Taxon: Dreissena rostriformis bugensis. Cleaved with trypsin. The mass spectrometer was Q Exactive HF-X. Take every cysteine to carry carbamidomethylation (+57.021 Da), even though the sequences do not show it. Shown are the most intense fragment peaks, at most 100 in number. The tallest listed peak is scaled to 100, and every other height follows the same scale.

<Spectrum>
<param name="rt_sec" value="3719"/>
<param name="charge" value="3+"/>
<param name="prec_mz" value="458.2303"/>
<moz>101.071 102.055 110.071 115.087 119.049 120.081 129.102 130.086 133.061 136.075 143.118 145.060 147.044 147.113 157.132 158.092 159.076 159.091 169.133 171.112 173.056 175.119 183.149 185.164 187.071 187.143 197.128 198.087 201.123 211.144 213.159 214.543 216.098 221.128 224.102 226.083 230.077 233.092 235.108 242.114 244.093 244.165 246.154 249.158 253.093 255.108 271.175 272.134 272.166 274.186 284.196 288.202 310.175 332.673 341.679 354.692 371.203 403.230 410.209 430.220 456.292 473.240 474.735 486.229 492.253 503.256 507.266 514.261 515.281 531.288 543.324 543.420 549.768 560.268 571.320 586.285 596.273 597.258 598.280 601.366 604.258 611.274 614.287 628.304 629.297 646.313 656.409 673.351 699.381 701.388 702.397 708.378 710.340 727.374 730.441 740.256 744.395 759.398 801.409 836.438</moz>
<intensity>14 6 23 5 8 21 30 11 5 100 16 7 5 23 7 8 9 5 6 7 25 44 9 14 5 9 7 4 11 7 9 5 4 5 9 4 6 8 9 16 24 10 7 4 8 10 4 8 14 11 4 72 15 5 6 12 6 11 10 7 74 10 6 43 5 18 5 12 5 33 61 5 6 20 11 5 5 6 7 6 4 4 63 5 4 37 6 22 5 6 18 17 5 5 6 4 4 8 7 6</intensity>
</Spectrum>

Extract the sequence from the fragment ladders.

The precursor, m/z 458.2303 with charge state 3+, has neutral mass 1371.669 Da.

For the y series, read from the C-terminus and start from water plus a proton (19.018):
y1 175.119: +156.101 = R
y2 288.202: +113.083 = L/I
y3 403.230: +115.028 = D
y4 531.288: +128.058 = Q
y5 646.313: +115.025 = D
y6 759.398: +113.085 = L/I
Going from the last y ion to the whole peptide (MH+): 613.28 = a stretch of undetermined residues

b ladder, read from the N-terminal end, beginning with a proton (1.007):
b2 272.134: +271.127 = tentatively D + R, order unknown
b3 371.203: +99.069 = V
b4 486.229: +115.026 = D
b5 614.287: +128.058 = Q
b6 727.374: +113.087 = L/I

Sequence with mass gaps: <271.127>VDQLDQDLR. Mass does not tell L from I, so L stands for either.

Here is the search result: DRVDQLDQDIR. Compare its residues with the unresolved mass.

271.127 Da is DR, whose residues add up to 271.128.
Whole peptide: calculated 1371.674 Da, measured 1371.669.

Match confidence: 99%
Fragment matches:
101.071,Imm-Q
158.092,y1-NH3+
175.119,y1+
235.108,b4-NH3++
255.108,b2-NH3+
271.175,y2-NH3+
272.134,b2+
288.202,y2+
371.203,b3+
403.230,y3+
486.229,b4+
514.261,y4-NH3+
531.288,y4+
596.273,b5-H2O+
597.258,b5-NH3+
614.287,b5+
628.304,y5-H2O+
646.313,y5+
699.381,a6+
710.340,b6-NH3+
727.374,b6+
759.398,y6+
Looks chimeric with: YNDFQHDPLAR (3+, m/z 459.22): y2+ 246.154, y4+ 456.292, y5+ 571.320, y6+ 708.378, y7+ 836.438